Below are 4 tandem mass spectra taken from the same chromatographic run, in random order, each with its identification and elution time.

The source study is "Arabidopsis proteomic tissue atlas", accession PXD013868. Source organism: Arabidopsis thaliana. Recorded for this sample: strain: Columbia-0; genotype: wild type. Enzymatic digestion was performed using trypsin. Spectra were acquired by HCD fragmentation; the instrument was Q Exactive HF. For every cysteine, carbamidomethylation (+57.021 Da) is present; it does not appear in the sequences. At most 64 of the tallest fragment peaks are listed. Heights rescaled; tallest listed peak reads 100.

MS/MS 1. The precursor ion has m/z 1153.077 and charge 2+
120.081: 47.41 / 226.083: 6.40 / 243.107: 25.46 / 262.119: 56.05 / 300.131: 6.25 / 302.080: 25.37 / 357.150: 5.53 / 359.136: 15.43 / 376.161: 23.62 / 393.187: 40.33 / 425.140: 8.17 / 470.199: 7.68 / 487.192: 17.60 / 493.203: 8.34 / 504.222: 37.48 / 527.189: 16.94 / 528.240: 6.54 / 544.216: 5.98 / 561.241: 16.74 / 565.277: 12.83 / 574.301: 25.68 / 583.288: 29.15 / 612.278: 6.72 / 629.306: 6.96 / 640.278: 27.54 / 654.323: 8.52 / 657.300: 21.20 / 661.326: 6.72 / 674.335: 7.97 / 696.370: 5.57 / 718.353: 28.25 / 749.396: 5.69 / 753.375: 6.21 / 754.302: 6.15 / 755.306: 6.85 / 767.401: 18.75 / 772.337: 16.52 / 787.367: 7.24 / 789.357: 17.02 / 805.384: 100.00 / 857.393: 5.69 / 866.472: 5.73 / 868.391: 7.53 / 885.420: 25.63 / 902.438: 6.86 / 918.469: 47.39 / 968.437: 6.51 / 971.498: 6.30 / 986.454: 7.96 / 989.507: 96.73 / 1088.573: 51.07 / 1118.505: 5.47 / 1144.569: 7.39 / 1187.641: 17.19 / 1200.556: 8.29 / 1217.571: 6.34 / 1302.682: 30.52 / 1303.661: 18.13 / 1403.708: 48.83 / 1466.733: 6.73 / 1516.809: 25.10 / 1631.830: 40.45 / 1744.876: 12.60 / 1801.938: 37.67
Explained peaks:
120.081: Imm-F
243.107: int(NQ)
262.119: b2
300.131: int(NQG)
357.150: int(NNQ)
359.136: b3-NH3
376.161: b3
487.192: b4-NH3
504.222: b4
544.216: b5-NH3
561.241: b5
574.301: y5
657.300: b6-NH3
661.326: y6
674.335: b6
718.353: y7
772.337: b7-NH3
787.367: y8-H2O
789.357: b7
805.384: y8
885.420: b8-NH3
902.438: b8
918.469: y9
971.498: y10-H2O
986.454: b9-NH3
989.507: y10
1088.573: y11
1118.505: b10
1144.569: parent-NH3++
1187.641: y12
1200.556: b11-NH3
1217.571: b11
1302.682: y13
1403.708: y14
1516.809: y15
1631.830: y16
1801.938: y18
Likeliest peptide: FNNQGLDLTDVVALSGSHTIGF
Probability correct: 0.99
Eluted at 115.9 min

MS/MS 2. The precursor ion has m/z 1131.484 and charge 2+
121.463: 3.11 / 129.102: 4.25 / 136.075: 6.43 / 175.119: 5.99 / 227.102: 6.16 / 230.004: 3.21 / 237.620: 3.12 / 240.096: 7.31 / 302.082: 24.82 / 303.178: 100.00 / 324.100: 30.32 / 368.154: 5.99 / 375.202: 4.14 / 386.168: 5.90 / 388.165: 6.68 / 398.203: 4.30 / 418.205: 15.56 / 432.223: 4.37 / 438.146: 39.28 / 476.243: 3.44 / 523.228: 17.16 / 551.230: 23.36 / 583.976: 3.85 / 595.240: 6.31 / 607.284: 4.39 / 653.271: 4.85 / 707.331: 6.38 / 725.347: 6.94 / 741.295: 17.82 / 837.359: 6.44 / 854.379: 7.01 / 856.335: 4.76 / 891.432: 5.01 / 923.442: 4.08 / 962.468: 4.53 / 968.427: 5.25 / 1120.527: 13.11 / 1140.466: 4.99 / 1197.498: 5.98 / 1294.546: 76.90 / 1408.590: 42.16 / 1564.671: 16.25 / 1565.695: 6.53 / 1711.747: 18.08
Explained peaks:
136.075: Imm-Y
175.119: y1
303.178: y2
324.100: b2
375.202: int(NIF)
388.165: int(CNI)
418.205: y3
432.223: int(NIFG)
438.146: b3
551.230: b4
741.295: y5
837.359: b7-NH3
854.379: b7
856.335: y6
968.427: b8
1140.466: y9
1197.498: y10
1294.546: y11
1408.590: y12
1564.671: y14
1711.747: y15
Likeliest peptide: YCNIFGVNPGGNLDCYN(+0.98)QR
Probability correct: 0.98
Eluted at 85.9 min

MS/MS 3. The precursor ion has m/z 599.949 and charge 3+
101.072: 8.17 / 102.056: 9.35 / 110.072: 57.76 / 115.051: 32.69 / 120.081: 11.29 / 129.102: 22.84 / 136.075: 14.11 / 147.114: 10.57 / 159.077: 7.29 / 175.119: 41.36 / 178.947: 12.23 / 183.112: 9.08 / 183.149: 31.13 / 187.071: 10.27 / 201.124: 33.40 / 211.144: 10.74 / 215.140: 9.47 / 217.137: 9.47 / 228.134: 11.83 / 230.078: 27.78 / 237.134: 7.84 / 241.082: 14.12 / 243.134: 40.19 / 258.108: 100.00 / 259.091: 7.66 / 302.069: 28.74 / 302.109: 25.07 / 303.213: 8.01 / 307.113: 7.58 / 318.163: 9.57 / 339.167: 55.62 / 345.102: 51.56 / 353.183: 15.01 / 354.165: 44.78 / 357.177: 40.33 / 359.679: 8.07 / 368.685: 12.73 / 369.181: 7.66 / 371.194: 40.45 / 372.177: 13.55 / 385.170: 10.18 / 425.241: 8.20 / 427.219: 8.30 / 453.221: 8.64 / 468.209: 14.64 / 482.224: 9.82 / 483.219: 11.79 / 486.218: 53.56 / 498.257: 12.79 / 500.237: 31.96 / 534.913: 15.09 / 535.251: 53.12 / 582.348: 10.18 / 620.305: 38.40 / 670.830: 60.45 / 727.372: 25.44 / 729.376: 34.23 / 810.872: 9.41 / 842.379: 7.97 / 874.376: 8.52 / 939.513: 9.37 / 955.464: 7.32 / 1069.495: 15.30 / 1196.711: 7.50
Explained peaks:
102.056: Imm-E
110.072: Imm-H
115.051: b1
175.119: y1
230.078: b2
303.213: y2
345.102: b3
535.251: y9++
582.348: y5
620.305: y11++
670.830: y12++
727.372: y13++
955.464: y8
1069.495: y9
Likeliest peptide: (+43.01)-ADDLTGINDEEHAAKR
Probability correct: 0.85
Eluted at 49.3 min

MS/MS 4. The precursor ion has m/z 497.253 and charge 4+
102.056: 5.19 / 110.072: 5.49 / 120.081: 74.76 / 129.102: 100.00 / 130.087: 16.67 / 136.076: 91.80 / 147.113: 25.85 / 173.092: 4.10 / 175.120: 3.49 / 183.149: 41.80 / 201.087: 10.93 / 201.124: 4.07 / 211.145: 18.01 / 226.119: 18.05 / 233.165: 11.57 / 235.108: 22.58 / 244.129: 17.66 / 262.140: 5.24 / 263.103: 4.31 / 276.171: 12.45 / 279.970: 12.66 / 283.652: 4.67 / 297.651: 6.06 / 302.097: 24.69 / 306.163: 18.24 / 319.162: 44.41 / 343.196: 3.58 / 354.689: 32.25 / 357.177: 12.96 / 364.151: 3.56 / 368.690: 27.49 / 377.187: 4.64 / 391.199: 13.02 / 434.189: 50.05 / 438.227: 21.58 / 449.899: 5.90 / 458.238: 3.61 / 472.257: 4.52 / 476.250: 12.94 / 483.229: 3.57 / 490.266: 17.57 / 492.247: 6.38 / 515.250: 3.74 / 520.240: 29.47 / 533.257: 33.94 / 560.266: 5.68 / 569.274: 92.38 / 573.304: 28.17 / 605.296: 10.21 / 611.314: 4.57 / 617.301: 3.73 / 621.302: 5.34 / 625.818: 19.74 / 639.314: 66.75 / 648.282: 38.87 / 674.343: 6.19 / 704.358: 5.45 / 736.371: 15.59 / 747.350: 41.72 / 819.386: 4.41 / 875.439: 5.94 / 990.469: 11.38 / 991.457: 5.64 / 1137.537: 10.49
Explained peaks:
102.056: Imm-E
120.081: Imm-F
129.102: y1-H2O
130.087: y1-NH3
136.076: Imm-Y
147.113: y1
173.092: int(AE-CO)
183.149: int(PI-CO)
201.087: int(AE)
211.145: int(PI)
235.108: int(FD-CO)
244.129: y2-H2O
262.140: y2
263.103: int(FD)
276.171: b2
319.162: y3
343.196: int(DKV)
364.151: int(AEY)
368.690: b6++
391.199: int(FDK)
434.189: y4
438.227: y8++
449.899: y12+++
458.238: b4-H2O
476.250: b4
490.266: int(FDKV)
492.247: int(KAEY)
515.250: y5-H2O
533.257: y5
560.266: y10-H2O++
569.274: y10++
611.314: b10-H2O++
617.301: y11-NH3++
621.302: b5-H2O
625.818: y11++
639.314: b5
648.282: y6
674.343: y12++
736.371: b6
747.350: y7
875.439: y8
990.469: y9
1137.537: y10
Likeliest peptide: FKAEYPIFDKVDVN(+0.98)GDK
Probability correct: 0.99
Eluted at 72.9 min